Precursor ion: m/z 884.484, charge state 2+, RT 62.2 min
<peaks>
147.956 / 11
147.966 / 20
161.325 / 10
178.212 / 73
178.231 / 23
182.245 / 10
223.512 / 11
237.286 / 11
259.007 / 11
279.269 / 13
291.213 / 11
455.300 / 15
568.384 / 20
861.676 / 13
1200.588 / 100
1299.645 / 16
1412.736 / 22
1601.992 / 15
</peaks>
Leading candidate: LK[GG]LVPLNQESVEER, probability 0.60
Neutral mass: 1766.953 Da
Assignments:
int. K[GG]LV	455.300
b4	568.384
y10	1200.588
y11	1299.645
y12	1412.736

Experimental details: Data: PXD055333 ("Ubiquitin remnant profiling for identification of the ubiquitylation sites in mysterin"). The sample analysed here came from Homo sapiens. The enzyme used for digestion was trypsin. Note that the data were acquired on Orbitrap Fusion Lumos with HCD fragmentation.